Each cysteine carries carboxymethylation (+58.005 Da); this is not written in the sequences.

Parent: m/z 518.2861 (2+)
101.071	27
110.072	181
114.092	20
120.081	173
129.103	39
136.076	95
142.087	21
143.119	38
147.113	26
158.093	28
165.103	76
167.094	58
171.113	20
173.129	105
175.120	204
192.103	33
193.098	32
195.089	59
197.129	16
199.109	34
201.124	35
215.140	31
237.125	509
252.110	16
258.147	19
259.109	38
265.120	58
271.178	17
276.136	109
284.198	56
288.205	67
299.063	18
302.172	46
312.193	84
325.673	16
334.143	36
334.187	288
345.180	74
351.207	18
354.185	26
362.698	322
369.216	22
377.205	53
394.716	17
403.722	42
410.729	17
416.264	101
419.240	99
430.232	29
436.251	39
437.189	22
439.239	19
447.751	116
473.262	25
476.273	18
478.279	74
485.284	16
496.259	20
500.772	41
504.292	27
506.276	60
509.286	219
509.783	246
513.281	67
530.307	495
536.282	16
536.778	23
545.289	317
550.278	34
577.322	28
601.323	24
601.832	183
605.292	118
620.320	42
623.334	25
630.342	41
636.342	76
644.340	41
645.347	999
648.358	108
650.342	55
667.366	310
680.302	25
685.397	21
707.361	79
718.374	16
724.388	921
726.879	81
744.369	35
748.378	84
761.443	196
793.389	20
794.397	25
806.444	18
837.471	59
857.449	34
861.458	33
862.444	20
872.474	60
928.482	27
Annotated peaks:
101.07  imm. Q
110.07  imm. H
114.09  a1+
142.09  b1+
158.09  y1-NH3+
167.09  internal-GH-CO
171.11  a2+
175.12  y1+
195.09  internal-GH
199.11  b2+
252.11  internal-HN
271.18  y2-NH3+
284.20  a3+
288.21  y2+
312.19  b3+
325.67  y5-NH3++
334.19  y5++
351.21  b4-H2O+
354.19  y6-NH3++
362.70  y6++
369.22  b4+
410.73  y7-NH3++
416.26  y3+
419.24  y7++
437.19  internal-GHNQ
439.24  y8-NH3++
447.75  y8++
478.28  a5+
506.28  b5+
509.29  precursor-H2O++
509.78  precursor-NH3++
513.28  y4-NH3+
530.31  y4+
620.32  b6+
650.34  y5-NH3+
667.37  y5+
707.36  y6-NH3+
724.39  y6+
748.38  b7+
837.47  y7+
861.46  b8+
Ranking:
1) (fo)-LGLGHNQIR (confidence 90%)
Mods: formylation on the N-terminus; Precursor error: -4.3 ppm; Intensity explained: 51%; Cleavages seen: 8 of 8; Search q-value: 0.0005; Neutral mass: 1034.558 Da; Order not shown by the fragments: none

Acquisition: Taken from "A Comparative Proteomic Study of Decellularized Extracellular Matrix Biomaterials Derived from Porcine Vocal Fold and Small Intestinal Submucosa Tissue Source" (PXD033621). Species sampled: Sus scrofa. Recorded for this sample: material: vocal fold; treatment: decellularized. Peptides were produced with trypsin as the protease. The experiment used Orbitrap Fusion as its mass spectrometer.